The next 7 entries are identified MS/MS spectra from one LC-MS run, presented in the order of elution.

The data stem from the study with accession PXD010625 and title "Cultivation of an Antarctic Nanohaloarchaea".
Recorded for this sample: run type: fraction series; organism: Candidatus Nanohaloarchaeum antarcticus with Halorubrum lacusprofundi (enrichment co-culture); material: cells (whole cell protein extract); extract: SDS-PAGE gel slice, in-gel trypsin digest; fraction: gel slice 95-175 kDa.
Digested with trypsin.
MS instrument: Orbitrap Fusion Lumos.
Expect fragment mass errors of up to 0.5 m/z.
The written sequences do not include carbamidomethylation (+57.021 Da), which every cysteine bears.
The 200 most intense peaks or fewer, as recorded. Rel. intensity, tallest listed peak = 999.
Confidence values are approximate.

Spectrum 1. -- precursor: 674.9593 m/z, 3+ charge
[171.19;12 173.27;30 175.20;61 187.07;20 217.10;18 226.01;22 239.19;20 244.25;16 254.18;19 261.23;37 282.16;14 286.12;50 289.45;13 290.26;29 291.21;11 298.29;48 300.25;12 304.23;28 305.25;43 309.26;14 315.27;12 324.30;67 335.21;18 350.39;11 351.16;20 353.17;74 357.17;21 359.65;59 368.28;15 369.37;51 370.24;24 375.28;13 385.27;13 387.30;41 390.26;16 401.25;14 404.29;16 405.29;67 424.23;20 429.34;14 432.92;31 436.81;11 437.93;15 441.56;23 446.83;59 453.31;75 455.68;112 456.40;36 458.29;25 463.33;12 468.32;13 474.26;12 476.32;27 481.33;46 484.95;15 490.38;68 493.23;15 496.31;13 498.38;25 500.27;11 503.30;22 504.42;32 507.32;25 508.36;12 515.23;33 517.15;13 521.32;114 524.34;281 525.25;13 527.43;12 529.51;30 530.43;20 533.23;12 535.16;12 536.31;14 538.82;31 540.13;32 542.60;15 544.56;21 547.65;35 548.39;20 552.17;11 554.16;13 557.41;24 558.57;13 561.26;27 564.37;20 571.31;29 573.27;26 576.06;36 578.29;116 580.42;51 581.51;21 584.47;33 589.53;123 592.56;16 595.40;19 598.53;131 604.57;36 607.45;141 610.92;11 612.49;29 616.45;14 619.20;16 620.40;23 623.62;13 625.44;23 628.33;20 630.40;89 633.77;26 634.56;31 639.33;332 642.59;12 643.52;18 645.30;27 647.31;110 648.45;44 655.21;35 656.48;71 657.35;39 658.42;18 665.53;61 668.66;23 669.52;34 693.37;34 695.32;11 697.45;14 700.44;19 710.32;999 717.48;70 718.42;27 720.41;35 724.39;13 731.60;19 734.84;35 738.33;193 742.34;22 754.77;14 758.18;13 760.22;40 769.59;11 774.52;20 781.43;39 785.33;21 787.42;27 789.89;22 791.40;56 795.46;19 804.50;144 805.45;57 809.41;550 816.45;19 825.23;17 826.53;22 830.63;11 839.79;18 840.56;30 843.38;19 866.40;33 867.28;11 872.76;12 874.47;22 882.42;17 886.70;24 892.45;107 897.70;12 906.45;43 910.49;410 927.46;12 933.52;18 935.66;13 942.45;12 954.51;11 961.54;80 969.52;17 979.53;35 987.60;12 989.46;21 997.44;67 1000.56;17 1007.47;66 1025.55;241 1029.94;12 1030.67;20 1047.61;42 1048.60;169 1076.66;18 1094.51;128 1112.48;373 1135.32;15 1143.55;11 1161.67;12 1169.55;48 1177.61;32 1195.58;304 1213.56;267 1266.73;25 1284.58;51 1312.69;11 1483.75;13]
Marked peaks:
y1: 175.20
b2: 239.19
y2: 290.26
b3: 353.17
y3: 453.31
b9^2 or y8^2: 455.68
b5-H2O: 503.30
y4-NH3: 507.32
b5: 521.32
y4: 524.34
y4 iso1: 525.25
b6-NH3: 561.26
b6: 578.29
b12-H2O^2 or y11-H2O^2: 598.53
y11^2 or b12^2: 607.45
y5: 639.33
y6-NH3: 693.37
y6: 710.32
b7: 738.33
y7 or b8: 809.41
y8 or b9: 910.49
b10: 997.44
y9: 1025.55
b11-H2O or y10-H2O: 1094.51
b11 or y10: 1112.48
b12-H2O or y11-H2O: 1195.58
y11 or b12: 1213.56
y12: 1284.58
Suggested sequence: HTNPAGCATSDTVADAYDR as its M+1 isotope
Match confidence: 99%
Chemical formula: C81H124N26O33S
Order not shown by the fragments: H1-T2, P4-A5, A8-S10, D11-V13

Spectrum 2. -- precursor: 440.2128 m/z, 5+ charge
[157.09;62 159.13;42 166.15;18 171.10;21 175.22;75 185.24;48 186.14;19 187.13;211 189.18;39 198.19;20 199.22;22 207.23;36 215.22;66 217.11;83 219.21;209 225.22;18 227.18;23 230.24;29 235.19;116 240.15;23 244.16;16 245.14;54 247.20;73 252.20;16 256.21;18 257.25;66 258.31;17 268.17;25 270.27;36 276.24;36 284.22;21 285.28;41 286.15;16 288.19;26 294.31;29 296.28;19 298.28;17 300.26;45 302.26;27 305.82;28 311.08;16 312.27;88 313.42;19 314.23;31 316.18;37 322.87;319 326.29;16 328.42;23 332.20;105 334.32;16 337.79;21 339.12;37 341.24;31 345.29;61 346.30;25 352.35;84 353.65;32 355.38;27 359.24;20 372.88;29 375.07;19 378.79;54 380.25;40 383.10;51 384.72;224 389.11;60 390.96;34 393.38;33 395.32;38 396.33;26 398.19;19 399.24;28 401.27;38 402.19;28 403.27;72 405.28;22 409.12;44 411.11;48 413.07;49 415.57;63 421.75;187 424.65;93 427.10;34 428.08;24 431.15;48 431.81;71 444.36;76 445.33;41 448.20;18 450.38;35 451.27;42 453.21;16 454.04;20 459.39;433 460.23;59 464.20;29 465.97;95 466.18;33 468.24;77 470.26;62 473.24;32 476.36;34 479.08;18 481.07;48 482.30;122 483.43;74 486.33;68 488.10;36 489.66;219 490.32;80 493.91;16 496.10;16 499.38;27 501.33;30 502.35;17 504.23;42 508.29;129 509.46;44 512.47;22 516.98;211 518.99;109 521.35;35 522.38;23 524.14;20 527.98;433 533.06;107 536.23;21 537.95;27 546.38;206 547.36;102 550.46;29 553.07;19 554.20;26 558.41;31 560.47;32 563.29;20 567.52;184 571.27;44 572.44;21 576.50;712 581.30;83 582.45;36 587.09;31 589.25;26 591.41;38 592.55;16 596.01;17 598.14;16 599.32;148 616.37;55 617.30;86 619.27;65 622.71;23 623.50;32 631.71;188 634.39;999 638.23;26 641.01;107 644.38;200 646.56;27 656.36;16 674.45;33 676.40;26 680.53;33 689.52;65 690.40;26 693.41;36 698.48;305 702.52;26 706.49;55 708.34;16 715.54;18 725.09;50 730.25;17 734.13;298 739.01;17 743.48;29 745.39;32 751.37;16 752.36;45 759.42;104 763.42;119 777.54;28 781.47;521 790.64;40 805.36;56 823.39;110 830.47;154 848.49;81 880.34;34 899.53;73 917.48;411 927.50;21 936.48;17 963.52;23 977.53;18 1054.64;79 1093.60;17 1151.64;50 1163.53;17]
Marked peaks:
y1: 175.22
a2: 187.13
b2: 215.22
b3: 302.26
y2: 312.27
y5^2: 322.87
y10^3: 384.72
b4: 431.15
y3 or y8^2: 459.39
y12^3: 465.97
y13^3: 489.66
b5: 546.38
y10-H2O^2: 567.52
y10^2: 576.50
b6-H2O: 599.32
b6: 617.30
y11^2: 641.01
y5: 644.38
y12^2: 698.48
y13^2: 734.13
y6: 759.42
y14-H2O^2: 781.47
y7: 830.47
y8: 917.48
y9: 1054.64
y10: 1151.64
Suggested sequence: TLSEDALADEPHSADGKFHR as its M+1 isotope
Match confidence: 99%
Chemical formula: C93H142N28O34
Order not shown by the fragments: T1-L2, G16-F18

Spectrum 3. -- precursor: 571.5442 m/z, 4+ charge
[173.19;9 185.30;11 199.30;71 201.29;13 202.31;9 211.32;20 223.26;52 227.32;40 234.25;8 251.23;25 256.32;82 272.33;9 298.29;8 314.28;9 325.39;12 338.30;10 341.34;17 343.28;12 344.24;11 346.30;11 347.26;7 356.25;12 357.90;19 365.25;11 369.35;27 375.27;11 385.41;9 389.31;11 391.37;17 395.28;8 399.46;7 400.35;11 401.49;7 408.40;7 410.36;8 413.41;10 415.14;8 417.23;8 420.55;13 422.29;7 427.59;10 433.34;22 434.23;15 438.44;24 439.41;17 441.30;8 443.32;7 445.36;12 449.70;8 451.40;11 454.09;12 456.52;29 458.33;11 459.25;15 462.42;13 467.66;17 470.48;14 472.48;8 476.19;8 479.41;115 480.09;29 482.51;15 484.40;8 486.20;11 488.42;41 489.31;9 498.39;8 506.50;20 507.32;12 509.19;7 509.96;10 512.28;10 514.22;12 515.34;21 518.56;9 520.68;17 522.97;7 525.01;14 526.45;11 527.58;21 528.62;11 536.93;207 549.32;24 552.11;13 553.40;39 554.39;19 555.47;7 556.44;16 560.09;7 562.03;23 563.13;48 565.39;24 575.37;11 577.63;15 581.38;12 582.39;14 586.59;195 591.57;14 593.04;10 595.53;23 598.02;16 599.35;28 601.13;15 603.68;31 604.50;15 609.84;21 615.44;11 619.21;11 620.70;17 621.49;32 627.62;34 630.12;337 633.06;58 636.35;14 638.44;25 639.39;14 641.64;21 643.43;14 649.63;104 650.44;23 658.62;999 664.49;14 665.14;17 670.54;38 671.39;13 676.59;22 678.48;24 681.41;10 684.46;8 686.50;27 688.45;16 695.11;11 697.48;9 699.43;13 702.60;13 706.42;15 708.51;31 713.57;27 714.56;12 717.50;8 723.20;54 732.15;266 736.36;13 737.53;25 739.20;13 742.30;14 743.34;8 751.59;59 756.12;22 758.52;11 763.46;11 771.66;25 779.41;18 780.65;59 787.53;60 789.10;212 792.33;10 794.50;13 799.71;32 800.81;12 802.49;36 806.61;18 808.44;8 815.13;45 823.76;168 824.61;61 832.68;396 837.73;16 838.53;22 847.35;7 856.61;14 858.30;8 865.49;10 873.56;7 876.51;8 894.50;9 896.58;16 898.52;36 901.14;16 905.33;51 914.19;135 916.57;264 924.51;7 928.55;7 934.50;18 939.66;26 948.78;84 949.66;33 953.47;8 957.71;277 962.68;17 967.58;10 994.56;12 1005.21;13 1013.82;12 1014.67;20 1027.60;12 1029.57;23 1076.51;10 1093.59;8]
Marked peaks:
b3: 256.32
b4: 369.35
y8^2: 479.41
y9^2: 536.93
y10^2: 586.59
y11^2: 630.12
y12-H2O^2: 649.63
y12^2: 658.62
y13^2: 732.15
y14^2: 789.10
b8-H2O: 802.49
y15-H2O^2 or y15-NH3^2: 823.76
y15^2: 832.68
y16^2: 914.19
y17-H2O^2 or y17-NH3^2: 948.78
y17^2 or y8: 957.71
Suggested sequence: AALLSYSNFGSVDNEGTRKPR as its M+1 isotope
Match confidence: 99%
Chemical formula: C98H156N30O33
Order not shown by the fragments: A1-L3, N14-R21

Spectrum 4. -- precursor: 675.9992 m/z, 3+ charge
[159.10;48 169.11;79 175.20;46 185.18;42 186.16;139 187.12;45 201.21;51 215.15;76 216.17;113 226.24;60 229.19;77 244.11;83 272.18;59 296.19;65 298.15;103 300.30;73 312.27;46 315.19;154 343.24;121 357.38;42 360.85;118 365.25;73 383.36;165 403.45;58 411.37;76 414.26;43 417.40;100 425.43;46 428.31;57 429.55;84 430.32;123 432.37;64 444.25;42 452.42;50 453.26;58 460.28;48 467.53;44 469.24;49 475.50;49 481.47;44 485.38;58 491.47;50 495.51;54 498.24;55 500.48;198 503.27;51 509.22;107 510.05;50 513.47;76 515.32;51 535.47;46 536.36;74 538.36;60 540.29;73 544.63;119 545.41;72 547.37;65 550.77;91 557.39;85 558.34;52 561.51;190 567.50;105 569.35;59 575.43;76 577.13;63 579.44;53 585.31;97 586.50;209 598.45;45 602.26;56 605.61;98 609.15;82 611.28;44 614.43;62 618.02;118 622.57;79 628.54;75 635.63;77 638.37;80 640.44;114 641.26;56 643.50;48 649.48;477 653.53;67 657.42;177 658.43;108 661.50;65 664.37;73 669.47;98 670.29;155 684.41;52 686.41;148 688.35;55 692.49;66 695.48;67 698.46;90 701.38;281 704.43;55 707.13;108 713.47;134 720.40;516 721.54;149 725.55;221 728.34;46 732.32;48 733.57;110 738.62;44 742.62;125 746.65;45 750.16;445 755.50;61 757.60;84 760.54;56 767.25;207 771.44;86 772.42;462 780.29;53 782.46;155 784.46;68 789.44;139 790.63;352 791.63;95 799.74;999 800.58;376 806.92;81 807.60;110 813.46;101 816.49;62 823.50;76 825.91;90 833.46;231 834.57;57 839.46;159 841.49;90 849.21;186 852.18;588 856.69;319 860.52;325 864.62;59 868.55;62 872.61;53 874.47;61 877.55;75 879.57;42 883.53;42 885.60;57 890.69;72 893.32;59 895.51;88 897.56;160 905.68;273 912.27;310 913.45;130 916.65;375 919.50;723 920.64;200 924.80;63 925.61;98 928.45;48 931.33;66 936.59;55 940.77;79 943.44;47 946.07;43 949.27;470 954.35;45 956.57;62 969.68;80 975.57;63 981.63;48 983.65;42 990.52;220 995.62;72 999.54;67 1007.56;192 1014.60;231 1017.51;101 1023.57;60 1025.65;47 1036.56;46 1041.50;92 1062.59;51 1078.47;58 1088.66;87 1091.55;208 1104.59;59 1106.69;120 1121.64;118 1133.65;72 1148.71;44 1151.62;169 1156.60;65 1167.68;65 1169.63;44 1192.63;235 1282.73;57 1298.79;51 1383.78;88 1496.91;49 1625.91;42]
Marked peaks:
b2: 159.10
y1: 175.20
y2: 272.18
b3: 296.19
y3: 343.24
b8^2: 360.85
b9^2: 417.40
y5-NH3: 569.35
y5: 586.50
b7: 649.48
y6: 701.38
b8 or b15^2: 720.40
y7: 772.42
b9-NH3: 816.49
b9: 833.46
b9 iso1: 834.57
y17-H2O^2: 856.69
y8: 919.50
y8 iso1: 920.64
y9: 990.52
y10: 1091.55
b12: 1106.69
y11: 1192.63
Suggested sequence: ASHPAANAITTAFADENAPR as its M+1 isotope
Match confidence: 99%
Chemical formula: C86H133N27O30
Order not shown by the fragments: A1-S2, P4-N7, E16-N17

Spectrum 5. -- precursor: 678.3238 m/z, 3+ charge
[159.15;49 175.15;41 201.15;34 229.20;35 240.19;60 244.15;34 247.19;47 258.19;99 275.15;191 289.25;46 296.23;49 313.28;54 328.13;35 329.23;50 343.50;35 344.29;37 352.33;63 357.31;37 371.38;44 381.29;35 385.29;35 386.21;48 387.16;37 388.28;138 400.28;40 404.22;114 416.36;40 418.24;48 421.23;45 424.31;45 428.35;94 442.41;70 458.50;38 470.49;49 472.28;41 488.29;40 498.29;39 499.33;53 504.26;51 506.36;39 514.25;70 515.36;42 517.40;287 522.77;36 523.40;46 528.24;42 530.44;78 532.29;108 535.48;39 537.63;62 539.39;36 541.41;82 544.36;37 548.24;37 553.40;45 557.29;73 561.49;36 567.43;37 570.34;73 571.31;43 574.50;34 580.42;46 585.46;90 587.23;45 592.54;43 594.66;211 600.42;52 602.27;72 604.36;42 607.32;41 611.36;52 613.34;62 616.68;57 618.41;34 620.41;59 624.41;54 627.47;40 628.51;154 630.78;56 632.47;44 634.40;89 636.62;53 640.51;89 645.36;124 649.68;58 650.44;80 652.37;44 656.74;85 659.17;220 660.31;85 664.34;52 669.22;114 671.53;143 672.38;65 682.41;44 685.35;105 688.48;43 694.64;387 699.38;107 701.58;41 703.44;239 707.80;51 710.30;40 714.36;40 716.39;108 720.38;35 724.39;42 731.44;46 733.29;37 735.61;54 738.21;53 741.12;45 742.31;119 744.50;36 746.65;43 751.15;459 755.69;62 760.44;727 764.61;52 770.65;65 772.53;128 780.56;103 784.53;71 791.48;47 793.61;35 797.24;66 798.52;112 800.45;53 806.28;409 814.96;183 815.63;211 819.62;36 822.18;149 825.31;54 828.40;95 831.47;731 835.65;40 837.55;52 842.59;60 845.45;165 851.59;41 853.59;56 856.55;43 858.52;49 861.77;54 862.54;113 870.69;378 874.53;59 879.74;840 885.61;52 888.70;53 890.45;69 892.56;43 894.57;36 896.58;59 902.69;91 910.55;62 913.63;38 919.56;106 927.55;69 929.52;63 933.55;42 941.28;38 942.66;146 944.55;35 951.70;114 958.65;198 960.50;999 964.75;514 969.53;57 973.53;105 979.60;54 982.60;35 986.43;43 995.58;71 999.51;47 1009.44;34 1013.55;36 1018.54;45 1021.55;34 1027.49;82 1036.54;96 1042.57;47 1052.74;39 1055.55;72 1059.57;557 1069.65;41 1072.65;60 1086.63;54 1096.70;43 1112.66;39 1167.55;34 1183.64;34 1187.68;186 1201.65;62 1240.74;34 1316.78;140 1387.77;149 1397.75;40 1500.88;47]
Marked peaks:
Imm-W: 159.15
y1: 175.15
a2: 247.19
b2: 275.15
y2: 289.25
b3-H2O: 386.21
y3: 388.28
b3: 404.22
y4-H2O: 499.33
b4-H2O: 514.25
y4: 517.40
b4: 532.29
y10-H2O^2: 585.46
y10^2: 594.66
b5: 645.36
y11^2: 659.17
y5-H2O or y12-H2O^2: 685.35
y12^2: 694.64
b6-NH3: 699.38
y5: 703.44
b6: 716.39
y13^2: 751.15
y6: 760.44
y14^2: 814.96
b7-NH3: 828.40
y7: 831.47
b7: 845.45
y15-H2O^2: 870.69
y15^2: 879.74
y8: 960.50
b8: 973.53
y9: 1059.57
b9: 1072.65
y10: 1187.68
b10: 1201.65
y11: 1316.78
y12: 1387.77
y13: 1500.88
Suggested sequence: NCEQLAEKVEAGWEVNR as its M+1 isotope
Match confidence: 99%
Chemical formula: C85H134N26O30S
Order not shown by the fragments: N1-C2

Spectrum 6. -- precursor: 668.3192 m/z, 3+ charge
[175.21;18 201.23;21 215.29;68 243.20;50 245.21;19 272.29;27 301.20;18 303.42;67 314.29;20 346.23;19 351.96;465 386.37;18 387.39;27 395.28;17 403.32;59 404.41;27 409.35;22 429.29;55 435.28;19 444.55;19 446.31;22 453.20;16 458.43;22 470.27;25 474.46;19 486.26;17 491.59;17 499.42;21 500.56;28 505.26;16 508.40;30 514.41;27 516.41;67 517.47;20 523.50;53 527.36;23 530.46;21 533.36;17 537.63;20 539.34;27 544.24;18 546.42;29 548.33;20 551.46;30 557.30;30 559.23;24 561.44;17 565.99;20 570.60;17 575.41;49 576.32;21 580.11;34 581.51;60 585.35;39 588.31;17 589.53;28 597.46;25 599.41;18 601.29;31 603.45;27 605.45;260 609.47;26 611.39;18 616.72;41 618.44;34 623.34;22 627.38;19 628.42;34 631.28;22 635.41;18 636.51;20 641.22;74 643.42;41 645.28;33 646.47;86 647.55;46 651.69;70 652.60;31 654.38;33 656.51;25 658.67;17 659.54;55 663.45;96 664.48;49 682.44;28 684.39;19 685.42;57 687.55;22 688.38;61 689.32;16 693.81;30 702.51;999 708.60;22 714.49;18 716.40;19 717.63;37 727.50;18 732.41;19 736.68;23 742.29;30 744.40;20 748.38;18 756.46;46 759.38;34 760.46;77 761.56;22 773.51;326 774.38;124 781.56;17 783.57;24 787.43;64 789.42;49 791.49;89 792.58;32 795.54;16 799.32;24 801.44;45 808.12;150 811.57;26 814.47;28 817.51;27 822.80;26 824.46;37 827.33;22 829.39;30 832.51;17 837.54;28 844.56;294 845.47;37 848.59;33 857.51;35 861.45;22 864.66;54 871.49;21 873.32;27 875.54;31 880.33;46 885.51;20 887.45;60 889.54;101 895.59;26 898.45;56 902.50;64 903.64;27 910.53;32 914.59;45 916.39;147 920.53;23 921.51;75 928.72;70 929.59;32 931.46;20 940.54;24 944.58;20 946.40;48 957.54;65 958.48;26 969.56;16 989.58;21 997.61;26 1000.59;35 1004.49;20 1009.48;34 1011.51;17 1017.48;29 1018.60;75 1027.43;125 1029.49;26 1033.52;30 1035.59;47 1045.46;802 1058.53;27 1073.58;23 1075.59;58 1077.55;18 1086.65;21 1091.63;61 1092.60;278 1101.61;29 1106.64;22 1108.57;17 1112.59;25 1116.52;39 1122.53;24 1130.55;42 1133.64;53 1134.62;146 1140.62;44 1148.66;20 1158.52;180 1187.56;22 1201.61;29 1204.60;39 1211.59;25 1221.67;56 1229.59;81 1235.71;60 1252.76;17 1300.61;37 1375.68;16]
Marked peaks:
b3: 272.29
y6^2: 351.96
y3: 409.35
b5: 470.27
y4: 508.40
b6: 585.35
y5: 605.45
y6: 702.51
y7: 773.51
y7 iso1: 774.38
b8: 787.43
y8: 844.56
y8 iso1: 845.47
b9: 916.39
y9: 957.54
y9 iso1: 958.48
b10-H2O: 1027.43
b10: 1045.46
y10: 1086.65
b11: 1158.52
b12: 1229.59
b13: 1300.61
Suggested sequence: VGDPTDDSEEIAAPPVSFR as its M+1 isotope
Match confidence: 99%
Chemical formula: C86H132N22O33
Order not shown by the fragments: V1-D3, P4-T5, D7-S8, S17-R19

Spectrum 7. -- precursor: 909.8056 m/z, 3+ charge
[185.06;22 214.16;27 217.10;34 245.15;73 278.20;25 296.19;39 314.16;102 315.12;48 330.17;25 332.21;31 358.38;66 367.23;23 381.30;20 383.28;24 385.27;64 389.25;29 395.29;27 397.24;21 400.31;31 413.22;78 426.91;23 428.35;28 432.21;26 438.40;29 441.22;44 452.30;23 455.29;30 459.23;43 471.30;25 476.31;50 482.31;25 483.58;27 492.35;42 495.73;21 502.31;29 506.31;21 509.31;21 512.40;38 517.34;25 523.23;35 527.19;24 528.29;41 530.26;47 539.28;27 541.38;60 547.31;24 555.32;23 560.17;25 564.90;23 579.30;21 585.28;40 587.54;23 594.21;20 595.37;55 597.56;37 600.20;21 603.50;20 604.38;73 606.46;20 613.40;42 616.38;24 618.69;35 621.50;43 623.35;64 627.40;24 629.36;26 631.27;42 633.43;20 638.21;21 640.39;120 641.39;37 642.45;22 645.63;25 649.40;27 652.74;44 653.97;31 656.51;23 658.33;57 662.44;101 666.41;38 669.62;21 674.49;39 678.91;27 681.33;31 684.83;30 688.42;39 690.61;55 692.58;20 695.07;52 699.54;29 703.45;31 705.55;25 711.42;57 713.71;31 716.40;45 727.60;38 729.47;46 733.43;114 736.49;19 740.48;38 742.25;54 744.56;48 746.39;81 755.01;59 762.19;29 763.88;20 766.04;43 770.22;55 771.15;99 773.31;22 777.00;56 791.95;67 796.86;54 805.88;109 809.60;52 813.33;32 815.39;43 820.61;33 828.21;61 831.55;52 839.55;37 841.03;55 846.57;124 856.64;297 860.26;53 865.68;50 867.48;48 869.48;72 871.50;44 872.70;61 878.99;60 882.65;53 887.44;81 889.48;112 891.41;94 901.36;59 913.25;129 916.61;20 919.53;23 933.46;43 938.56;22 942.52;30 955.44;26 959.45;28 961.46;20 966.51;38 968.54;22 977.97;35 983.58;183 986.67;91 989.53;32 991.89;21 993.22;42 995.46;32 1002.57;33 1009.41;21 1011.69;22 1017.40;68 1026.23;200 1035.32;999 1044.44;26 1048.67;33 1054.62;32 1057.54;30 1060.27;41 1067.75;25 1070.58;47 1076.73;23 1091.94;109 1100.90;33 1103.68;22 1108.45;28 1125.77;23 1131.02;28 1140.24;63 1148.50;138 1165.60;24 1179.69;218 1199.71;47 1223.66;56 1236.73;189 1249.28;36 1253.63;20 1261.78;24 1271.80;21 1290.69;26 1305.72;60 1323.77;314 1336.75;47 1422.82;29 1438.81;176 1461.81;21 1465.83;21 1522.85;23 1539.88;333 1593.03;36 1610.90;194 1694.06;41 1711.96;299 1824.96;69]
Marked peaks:
b3-H2O: 314.16
b3: 332.21
y3: 389.25
y4: 476.31
y5: 604.38
b6-H2O: 640.39
y12^2: 662.44
y6: 733.43
y15^2: 805.88
y7: 846.57
y16^2: 856.64
y17^2: 913.25
y8: 983.58
y18^2: 986.67
y19-H2O^2: 1026.23
y19^2: 1035.32
y20^2: 1091.94
y21^2: 1148.50
y10: 1179.69
y11: 1236.73
y12: 1323.77
y13: 1438.81
y14: 1539.88
y15: 1610.90
y16: 1711.96
y17: 1824.96
Suggested sequence: ETTVNLPFITATDSGPVHLEQSITR as its M+1 isotope
Match confidence: 99%
Chemical formula: C119H192N32O41
Order not shown by the fragments: E1-T3, P16-V17, I23-R25